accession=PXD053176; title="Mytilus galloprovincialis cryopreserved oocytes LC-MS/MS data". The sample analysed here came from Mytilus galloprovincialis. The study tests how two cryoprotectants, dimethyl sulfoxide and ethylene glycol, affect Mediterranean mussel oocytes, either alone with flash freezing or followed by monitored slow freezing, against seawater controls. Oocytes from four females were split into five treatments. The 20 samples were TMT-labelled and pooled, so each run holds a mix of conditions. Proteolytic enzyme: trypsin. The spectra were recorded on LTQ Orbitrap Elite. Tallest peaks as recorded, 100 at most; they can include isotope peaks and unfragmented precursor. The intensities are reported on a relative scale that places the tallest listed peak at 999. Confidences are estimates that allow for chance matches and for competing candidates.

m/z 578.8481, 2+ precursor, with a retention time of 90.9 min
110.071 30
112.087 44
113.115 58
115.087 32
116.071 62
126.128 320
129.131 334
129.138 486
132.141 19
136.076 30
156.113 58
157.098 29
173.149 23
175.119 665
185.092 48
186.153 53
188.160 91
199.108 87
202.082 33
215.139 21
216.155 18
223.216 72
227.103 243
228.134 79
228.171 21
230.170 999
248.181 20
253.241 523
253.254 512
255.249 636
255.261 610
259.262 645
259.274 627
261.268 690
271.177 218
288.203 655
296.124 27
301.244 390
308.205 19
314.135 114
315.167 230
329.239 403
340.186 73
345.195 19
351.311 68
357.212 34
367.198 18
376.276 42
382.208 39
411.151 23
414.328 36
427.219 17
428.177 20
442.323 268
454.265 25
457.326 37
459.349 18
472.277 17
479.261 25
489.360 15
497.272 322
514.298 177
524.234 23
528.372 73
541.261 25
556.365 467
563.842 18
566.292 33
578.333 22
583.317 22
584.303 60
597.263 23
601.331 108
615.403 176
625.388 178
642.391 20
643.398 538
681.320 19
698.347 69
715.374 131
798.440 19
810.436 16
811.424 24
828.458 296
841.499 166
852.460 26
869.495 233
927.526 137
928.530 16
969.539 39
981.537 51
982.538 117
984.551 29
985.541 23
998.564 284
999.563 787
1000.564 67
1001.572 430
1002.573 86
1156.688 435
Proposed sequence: (tmt)-VLNSPELR
Confidence: near certain, 99%
Mods: a TMT 6/10/11-plex tag on the N-terminus
Intensity explained: 52%
Bond coverage: 6 of 7
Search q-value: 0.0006
Protein match: Aspartate aminotransferase (MGAL_10B071831, A0A8B6G9A0)
Location: 328-335
Taxon: Mytilus galloprovincialis
Measured neutral mass: 1155.682 Da
Stretches of unproven order: P5-E6
Annotation: 112.087 -> imm R-NH3, 126.128 -> tag reporter, 129.131 -> tag reporter, 129.138 -> tag reporter, 175.119 -> y_1, 230.170 -> whole tag, 271.177 -> y_2-NH3, 288.203 -> y_2, 296.124 -> internal SPE-H2O, 301.244 -> a_1, 314.135 -> internal SPE, 315.167 -> internal LNS, 329.239 -> b_1, 340.186 -> internal PEL, 414.328 -> a_2, 427.219 -> internal SPEL, 428.177 -> internal NSPE, 442.323 -> b_2, 497.272 -> y_4-NH3, 514.298 -> y_4, 528.372 -> a_3, 556.365 -> b_3, 583.317 -> y_5-H2O, 584.303 -> y_5-NH3, 601.331 -> y_5, 615.403 -> a_4, 625.388 -> b_4-H2O, 643.398 -> b_4, 698.347 -> y_6-NH3, 715.374 -> y_6, 811.424 -> y_7-NH3, 828.458 -> y_7, 841.499 -> a_6, 852.460 -> b_6-NH3, 869.495 -> b_6, 1156.688 -> precursor